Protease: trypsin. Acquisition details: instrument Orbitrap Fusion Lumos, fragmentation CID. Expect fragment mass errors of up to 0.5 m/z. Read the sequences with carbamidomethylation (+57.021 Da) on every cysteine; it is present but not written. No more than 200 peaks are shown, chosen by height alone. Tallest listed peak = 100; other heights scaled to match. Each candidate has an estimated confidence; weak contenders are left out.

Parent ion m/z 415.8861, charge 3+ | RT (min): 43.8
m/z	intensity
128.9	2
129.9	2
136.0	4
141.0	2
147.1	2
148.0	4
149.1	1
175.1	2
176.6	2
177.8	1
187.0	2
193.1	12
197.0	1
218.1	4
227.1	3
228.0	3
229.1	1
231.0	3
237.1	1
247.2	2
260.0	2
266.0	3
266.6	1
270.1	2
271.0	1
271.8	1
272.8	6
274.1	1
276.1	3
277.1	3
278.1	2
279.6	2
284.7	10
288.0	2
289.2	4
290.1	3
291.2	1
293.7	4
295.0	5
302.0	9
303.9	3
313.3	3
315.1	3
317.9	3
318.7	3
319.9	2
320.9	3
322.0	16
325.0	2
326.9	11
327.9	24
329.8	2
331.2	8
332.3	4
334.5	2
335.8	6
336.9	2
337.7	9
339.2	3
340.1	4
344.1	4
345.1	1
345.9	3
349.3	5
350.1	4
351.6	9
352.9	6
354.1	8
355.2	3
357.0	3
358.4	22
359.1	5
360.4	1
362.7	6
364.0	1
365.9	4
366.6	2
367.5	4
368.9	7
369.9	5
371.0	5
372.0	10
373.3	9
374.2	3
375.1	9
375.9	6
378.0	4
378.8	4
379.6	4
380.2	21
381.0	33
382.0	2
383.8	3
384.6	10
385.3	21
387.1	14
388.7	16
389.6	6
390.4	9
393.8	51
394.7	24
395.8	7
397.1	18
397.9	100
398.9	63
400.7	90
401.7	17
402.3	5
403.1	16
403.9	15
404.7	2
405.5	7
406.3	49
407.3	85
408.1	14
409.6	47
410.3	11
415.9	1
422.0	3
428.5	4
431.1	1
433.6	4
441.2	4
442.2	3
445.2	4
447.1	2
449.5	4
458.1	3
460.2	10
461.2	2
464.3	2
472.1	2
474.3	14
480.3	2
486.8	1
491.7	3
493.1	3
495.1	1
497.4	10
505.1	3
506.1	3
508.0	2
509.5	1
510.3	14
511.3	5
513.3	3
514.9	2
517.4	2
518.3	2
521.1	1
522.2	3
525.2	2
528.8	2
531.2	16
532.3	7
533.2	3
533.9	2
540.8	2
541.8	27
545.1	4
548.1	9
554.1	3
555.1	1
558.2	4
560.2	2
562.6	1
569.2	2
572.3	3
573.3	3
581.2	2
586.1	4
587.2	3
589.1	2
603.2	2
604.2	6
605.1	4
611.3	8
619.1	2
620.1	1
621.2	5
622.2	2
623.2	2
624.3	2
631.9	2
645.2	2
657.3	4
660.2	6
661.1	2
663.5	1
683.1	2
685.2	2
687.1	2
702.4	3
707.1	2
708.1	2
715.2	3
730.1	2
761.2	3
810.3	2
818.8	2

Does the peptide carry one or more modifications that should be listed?
Modifications to report: none.

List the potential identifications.
YAHLTEAEIAK
Confidence in the match: firm, 99%
Not ruled out: none in contention

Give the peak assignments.
393.8 is b7++, 381.0 is y7++, 541.8 is y10++, 358.4 is b6++, 531.2 is y5, 284.7 is b5-H2O++, 460.2 is y4, 532.3 is y5 M+1, 461.2 is y4 M+1

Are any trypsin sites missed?
There are none.

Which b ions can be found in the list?
b6 and b7.